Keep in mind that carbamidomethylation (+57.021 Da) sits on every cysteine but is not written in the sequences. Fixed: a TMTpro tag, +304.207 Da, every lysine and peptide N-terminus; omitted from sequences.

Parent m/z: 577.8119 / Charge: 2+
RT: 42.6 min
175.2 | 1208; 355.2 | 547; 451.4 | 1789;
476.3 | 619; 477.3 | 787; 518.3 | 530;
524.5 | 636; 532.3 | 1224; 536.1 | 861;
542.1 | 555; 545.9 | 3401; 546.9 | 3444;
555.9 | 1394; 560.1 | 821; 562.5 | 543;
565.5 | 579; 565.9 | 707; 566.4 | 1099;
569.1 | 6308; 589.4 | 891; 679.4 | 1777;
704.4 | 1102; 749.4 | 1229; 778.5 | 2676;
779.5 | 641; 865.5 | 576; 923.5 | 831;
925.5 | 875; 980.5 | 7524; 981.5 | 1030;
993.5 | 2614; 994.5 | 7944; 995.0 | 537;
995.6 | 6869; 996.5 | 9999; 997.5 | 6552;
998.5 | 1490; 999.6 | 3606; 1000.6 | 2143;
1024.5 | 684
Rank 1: TCIVSDR
Chance of being right: 0.99
Modifications: only the fixed ones | Molecular formula: C41[13C]7H84N12[15N]2O16S | Mass error: +0.6 ppm | Intensity explained: 29% | Backbone bonds with an ion: 6 of 6 | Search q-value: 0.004 | Protein match: Kinesin-like protein KIF23 (KIF23, Q02241) | Position in protein: 758-764 | Measured neutral mass: 1153.609 Da | Order taken from the database: none
Peak identities:
175.2 | 1208 (y1); 355.2 | 547 (?); 451.4 | 1789 (?);
476.3 | 619 (y4); 477.3 | 787 (?); 518.3 | 530 (?);
524.5 | 636 (?); 532.3 | 1224 (?); 536.1 | 861 (?);
542.1 | 555 (?); 545.9 | 3401 (?); 546.9 | 3444 (?);
555.9 | 1394 (?); 560.1 | 821 (?); 562.5 | 543 (?);
565.5 | 579 (?); 565.9 | 707 (?); 566.4 | 1099 (b2);
569.1 | 6308 (precursor-H2O(2+)); 589.4 | 891 (y5); 679.4 | 1777 (b3);
704.4 | 1102 (?); 749.4 | 1229 (y6); 778.5 | 2676 (b4);
779.5 | 641 (b4 iso1); 865.5 | 576 (b5); 923.5 | 831 (?);
925.5 | 875 (?); 980.5 | 7524 (b6); 981.5 | 1030 (b6 iso1);
993.5 | 2614 (?); 994.5 | 7944 (?); 995.0 | 537 (?);
995.6 | 6869 (?); 996.5 | 9999 (?); 997.5 | 6552 (?);
998.5 | 1490 (?); 999.6 | 3606 (?); 1000.6 | 2143 (?);
1024.5 | 684 (?)

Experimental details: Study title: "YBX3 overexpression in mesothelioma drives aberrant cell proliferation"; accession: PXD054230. The sample under study is from Homo sapiens. Peptides were generated by digestion with trypsin. Instrument = Orbitrap Fusion Lumos; fragmentation = CID. The fragment scans are low resolution (about ±0.5 m/z).